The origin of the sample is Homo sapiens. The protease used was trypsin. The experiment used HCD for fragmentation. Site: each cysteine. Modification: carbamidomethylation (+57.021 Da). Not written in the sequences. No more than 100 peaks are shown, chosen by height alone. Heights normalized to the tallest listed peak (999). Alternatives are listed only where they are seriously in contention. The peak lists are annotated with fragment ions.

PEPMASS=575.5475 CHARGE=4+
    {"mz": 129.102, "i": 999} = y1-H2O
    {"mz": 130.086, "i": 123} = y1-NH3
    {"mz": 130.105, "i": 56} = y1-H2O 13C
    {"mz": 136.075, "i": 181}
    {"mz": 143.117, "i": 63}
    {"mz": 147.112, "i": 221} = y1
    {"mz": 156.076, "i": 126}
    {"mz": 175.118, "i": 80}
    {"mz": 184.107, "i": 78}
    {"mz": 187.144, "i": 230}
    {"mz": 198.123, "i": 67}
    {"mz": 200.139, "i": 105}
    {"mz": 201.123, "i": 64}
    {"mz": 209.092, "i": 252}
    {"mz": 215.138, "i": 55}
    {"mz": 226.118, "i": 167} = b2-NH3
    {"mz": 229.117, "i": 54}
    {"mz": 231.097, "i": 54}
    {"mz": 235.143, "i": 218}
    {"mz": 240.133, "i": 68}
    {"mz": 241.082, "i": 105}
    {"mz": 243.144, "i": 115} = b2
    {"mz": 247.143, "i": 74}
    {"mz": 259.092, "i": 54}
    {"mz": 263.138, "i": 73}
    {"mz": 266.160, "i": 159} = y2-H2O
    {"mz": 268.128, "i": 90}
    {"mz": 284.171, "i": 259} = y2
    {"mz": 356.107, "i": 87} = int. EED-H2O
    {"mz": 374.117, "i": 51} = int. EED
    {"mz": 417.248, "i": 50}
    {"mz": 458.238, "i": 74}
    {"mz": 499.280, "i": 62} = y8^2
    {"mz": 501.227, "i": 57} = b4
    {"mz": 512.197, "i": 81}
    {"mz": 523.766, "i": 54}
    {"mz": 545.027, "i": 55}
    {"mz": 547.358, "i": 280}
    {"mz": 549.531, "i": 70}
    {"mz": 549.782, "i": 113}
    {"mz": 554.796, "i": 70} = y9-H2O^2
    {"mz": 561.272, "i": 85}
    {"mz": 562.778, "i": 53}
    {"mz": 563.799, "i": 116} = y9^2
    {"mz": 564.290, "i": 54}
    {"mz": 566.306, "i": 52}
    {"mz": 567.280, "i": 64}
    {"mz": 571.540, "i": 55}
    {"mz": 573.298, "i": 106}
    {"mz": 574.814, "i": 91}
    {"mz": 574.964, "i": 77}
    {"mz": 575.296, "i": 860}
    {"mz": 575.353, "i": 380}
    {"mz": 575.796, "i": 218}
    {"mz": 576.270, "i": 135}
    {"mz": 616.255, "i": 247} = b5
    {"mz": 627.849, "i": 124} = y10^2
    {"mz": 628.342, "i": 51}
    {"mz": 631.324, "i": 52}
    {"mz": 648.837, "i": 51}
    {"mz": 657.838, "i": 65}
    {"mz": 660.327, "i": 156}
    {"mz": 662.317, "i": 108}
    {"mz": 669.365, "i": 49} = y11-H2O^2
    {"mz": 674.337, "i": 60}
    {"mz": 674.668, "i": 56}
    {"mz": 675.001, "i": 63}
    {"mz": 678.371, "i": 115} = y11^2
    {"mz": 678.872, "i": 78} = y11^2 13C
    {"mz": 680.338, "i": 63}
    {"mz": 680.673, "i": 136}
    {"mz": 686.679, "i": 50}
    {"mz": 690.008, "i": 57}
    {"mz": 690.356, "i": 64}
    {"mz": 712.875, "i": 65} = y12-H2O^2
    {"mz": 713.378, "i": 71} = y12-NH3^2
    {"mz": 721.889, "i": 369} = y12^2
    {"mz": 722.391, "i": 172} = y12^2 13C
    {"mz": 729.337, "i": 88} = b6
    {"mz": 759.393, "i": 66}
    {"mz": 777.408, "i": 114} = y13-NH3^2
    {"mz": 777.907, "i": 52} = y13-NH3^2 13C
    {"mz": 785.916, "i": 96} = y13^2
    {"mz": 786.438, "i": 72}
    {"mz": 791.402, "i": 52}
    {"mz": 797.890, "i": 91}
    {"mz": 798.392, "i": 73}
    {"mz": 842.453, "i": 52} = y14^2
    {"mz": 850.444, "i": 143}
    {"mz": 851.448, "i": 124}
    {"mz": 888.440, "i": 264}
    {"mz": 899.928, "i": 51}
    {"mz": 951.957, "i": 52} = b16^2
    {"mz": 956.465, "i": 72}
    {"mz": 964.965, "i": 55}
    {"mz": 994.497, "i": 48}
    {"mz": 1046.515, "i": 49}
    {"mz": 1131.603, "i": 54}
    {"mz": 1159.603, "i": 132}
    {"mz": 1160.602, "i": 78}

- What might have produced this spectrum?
  #1 NKEEDLQSTKEERFPAIHK, probability 99%

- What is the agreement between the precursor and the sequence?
  The deviation from the calculated m/z of 575.5474 is +0.2 ppm.

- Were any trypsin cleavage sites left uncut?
  The count is 3, after K2, K10 and R13.

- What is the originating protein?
  Endoplasmic reticulum lectin 1 (ERLEC1, Q96DZ1), residues 291 to 309.